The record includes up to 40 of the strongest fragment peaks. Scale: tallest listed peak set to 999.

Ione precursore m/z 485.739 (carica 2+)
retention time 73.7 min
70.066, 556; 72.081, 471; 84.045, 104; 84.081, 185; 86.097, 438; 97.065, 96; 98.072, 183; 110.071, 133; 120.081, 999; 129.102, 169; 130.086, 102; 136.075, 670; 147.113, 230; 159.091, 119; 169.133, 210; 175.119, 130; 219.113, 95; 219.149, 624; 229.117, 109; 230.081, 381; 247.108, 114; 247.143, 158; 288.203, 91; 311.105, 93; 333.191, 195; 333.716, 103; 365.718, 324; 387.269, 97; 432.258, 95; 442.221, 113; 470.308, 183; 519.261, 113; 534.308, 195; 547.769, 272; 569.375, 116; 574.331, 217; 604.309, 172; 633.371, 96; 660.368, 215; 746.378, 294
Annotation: immonium Y 136.08, immonium V 72.08, y1+ 147.11, y5+ 660.37, y2+ 333.19, immonium K-NH3 84.08, y1-H2O+ 129.10, immonium W 159.09, b2-CH4SO+ 247.11, immonium E-H2O 84.05, y1-NH3+ 130.09, y3+ 432.26, b2+ 311.11
Peptide call: YM[Oxidation]VEVWK - 99%
Mods: oxidation on M2
Calculated monoisotopic mass: 969.4630 Da
Order taken from the database: Y1-M2, V3-E4

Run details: Sample source (organism): Chlamydomonas reinhardtii. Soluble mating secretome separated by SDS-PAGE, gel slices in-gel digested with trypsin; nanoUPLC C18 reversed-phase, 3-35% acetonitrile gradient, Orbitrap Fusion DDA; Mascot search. Conditions of this sample: material: soluble secretome of mating gametes; extract: SDS-PAGE gel slice, tryptic digest. The sample was digested using trypsin. Instrument | Orbitrap Fusion.